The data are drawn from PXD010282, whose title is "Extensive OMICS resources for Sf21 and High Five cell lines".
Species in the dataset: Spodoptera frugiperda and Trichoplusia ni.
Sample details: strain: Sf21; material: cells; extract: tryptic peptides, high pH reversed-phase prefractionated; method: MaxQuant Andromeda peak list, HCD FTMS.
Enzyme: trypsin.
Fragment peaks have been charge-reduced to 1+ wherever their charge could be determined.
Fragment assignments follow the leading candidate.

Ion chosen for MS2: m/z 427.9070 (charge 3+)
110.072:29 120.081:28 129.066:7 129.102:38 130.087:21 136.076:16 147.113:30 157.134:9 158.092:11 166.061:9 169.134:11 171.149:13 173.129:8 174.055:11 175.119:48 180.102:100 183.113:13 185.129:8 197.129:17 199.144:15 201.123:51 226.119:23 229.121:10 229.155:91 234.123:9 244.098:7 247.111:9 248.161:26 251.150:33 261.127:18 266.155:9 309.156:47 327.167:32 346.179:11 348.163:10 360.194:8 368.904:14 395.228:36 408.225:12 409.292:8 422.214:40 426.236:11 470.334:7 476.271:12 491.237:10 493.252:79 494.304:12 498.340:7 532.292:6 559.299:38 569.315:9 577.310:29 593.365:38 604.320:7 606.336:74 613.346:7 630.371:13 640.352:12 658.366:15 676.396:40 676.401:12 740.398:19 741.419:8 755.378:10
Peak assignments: 175.119 y1 +R, 422.214 y3 +GW[Trp->Kynurenin], 493.252 y4 +A, 606.336 y5 +I, 251.150 b2 +LH, 577.310 b5 +PQT, 158.092 y1-NH3, 348.163 y2-NH3, 559.299 b5-H2O, 658.366 b6-H2O, 309.156 int PQT-H2O, 327.167 int PQT, 426.236 int PQTV, 110.072 immonium H
Suggested sequence: LHPQTVIAGW[Trp->Kynurenin]R
Est. probability: 90%
Mods: oxidation to kynurenine on W10
Chemical formula: C58H92N18O15
Calculated mass: 1280.6990 Da
Stretches of unproven order: L1-H2, P3-T5, G9-W10